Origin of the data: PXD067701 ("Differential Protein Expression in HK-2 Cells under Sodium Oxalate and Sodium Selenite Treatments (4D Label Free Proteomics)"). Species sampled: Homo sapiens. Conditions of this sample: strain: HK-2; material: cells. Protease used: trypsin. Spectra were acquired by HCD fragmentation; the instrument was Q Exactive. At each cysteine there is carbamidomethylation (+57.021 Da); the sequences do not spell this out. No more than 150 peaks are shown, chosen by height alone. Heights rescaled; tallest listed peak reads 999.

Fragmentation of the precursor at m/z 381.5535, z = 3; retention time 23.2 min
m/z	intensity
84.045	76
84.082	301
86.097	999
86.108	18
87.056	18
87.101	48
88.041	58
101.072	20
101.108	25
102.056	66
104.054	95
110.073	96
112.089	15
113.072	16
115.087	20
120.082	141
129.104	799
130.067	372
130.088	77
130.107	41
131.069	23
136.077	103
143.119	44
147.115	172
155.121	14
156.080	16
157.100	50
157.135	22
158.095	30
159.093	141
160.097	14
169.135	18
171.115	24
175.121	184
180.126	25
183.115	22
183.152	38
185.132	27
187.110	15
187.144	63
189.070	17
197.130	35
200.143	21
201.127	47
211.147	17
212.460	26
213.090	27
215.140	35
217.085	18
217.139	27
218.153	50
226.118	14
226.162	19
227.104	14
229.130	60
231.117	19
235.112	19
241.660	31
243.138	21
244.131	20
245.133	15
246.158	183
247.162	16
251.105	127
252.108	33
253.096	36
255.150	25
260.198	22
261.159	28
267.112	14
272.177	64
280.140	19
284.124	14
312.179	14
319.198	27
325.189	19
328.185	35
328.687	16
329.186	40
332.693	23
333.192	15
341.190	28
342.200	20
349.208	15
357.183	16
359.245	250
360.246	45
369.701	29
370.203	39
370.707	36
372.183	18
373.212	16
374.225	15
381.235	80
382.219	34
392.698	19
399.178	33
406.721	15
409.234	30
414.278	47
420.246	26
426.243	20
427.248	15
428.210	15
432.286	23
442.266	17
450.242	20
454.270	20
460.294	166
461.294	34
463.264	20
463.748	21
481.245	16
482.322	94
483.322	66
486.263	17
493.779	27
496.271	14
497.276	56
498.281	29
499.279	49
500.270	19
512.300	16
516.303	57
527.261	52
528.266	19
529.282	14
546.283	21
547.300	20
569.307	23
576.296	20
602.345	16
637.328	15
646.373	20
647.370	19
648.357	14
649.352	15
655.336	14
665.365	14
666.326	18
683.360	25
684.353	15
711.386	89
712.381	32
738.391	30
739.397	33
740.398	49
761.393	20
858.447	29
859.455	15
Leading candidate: GVKPDWTIAR
Assignment confidence: near certain, 99%
Mods: none
Monoisotopic mass: 1141.6244 Da
Mass error: +12.5 ppm
Explained intensity: 49%
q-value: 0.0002
From protein: m-AAA protease-interacting protein 1, mitochondrial (MAIP1, Q8WWC4)
Residues: 274-283
Organism: Homo sapiens
Cleavage: one end was not made by the enzyme
Residues the ladder does not order: G1-V2
Fragment assignments: imm K-NH3 = 84.082 | imm L/I = 86.097 | imm L/I isotope = 87.101 | imm D = 88.041 | imm K = 101.108 | imm R-NH3 = 112.089 | a2 = 129.104 | a2 isotope = 130.107 | b2 = 157.100 | y1-NH3 = 158.095 | imm W = 159.093 | imm W isotope = 160.097 | y1 = 175.121 | y3^2+ = 180.126 | b4-NH3^2+ = 183.115 | int. TI-CO = 187.144 | int. TI-H2O = 197.130 | int. PD = 213.090 | int. TI = 215.140 | y2-NH3 = 229.130 | y2 = 246.158 | y2 isotope = 247.162 | y3 = 359.245 | y3 isotope = 360.246 | b7^2+ = 392.698 | y4 = 460.294 | y4 isotope = 461.294 | y8^2+ = 493.779 | b5 = 497.276 | b5 isotope = 498.281 | y5 = 646.373 | b6-NH3 = 666.326 | b6 = 683.360 | y6 = 761.393 | y7 = 858.447 | y7 isotope = 859.455